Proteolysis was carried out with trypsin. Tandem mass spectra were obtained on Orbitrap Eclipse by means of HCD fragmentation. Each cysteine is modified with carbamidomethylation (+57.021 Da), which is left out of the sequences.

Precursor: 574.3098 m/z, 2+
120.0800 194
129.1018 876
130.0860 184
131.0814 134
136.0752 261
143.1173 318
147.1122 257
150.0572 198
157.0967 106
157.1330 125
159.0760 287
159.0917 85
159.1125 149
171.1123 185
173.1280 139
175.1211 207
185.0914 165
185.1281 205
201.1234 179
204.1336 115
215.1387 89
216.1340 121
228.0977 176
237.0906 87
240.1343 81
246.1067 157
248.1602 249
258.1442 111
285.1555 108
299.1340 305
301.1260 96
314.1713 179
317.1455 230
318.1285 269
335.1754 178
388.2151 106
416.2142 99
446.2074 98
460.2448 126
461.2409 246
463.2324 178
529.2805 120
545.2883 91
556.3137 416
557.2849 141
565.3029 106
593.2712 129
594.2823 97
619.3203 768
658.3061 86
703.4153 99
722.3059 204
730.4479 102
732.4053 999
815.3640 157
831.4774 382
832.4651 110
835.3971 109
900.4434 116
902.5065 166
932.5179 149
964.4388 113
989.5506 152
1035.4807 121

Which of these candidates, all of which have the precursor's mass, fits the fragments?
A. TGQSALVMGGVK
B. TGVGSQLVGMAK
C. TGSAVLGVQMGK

Pick C, TGSAVLGVQMGK. Matched b and y ions per candidate: 4 for A, 4 for B and 13 for C.

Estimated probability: 0.99
Marked peaks:
147.1122  y1
204.1336  y2
335.1754  y3
463.2324  y4
619.3203  y6
732.4053  y7
831.4774  y8
902.5065  y9
989.5506  y10
159.0760  b2
246.1067  b3
317.1455  b4
416.2142  b5
129.1018  y1-18
130.0860  y1-17
446.2074  y4-17
228.0977  b3-18
299.1340  b4-18
131.0814  a2
388.2151  a5
565.3029  prec-18^2+
240.1343  internal-SAV-18
258.1442  internal-SAV
285.1555  internal-GVQ